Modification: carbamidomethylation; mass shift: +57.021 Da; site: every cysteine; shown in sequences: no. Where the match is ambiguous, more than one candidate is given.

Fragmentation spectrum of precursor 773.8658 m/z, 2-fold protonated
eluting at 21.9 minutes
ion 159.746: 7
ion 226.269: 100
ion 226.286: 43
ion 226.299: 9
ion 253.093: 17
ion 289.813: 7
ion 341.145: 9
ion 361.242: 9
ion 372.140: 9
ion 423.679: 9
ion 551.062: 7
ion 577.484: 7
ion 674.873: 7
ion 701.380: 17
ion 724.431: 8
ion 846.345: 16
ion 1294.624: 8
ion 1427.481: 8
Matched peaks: 361.242 = y3 +ITK, 701.380 = y6 +PQD, 1294.624 = y11, 253.093 = b2 +HD, 846.345 = b7, 423.679 = b7++, 372.140 = b3-H2O, 341.145 = int. PQD
Match: HDHEAQQPQDITK
Confidence: good
PTMs: none
Chemical formula: C64H99N21O24
Calculated mass: 1545.7172 Da
Error: -0.1 ppm
Species: Chlamydomonas reinhardtii

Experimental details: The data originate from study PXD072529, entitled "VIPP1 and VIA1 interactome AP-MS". Species in the dataset: Synechocystis sp. PCC 6803 and Chlamydomonas reinhardtii. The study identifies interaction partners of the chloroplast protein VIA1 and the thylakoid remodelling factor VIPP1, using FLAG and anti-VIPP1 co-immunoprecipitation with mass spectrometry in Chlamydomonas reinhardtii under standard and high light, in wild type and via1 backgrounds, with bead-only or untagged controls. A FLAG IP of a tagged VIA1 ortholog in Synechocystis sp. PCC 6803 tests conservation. Conditions of this sample: extract: co-immunoprecipitation eluate, in-gel trypsin digest. Proteolysis: trypsin. Which fragmentation method? HCD.